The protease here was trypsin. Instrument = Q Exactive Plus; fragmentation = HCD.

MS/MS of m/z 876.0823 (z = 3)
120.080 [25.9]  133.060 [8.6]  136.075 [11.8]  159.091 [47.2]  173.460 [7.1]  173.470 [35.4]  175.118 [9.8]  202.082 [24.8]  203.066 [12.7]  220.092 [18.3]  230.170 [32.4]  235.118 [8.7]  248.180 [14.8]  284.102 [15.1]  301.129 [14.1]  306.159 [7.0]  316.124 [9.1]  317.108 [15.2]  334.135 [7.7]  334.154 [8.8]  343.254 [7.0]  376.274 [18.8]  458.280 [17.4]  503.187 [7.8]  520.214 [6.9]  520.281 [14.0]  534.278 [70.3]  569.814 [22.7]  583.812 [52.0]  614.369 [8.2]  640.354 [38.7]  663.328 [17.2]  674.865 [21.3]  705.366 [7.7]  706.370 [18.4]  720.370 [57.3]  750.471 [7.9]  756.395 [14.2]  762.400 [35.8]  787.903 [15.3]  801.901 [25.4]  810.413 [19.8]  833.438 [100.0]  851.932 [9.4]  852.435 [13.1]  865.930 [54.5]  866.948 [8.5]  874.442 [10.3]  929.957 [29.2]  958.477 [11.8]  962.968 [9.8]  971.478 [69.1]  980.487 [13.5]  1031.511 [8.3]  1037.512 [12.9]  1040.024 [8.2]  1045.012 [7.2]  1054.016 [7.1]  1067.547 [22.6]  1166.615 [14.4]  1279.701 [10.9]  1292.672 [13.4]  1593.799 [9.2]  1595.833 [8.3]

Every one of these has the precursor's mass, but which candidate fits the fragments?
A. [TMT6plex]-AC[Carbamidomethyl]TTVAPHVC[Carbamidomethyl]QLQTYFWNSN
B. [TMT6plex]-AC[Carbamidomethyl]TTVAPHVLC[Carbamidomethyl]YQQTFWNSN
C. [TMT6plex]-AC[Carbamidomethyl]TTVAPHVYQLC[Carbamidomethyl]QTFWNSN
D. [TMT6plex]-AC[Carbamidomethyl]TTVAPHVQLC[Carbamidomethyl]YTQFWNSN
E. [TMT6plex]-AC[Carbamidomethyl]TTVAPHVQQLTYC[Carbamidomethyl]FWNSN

Answer: B

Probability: 0.99
Annotated peaks: 133.060 y1 | 220.092 y2 | 334.135 y3 | 520.214 y4 | 663.328 b4 | 762.400 b5 | 833.438 b6 | 1067.547 b8 | 534.278 b8^2+ | 1166.615 b9 | 583.812 b9^2+ | 1279.701 b10 | 640.354 b10^2+ | 720.370 b11^2+ | 801.901 b12^2+ | 865.930 b13^2+ | 929.957 b14^2+ | 980.487 b15^2+ | 1054.016 b16^2+ | 202.082 y2-18 | 203.066 y2-17 | 316.124 y3-18 | 317.108 y3-17 | 503.187 y4-17 | 971.478 b15-18^2+ | 1045.012 b16-18^2+ | 235.118 int PH | 301.129 int WN | 306.159 int FW-28 | 334.154 int FW | 120.080 imm F | 136.075 imm Y | 159.091 imm W | 230.170 intact tag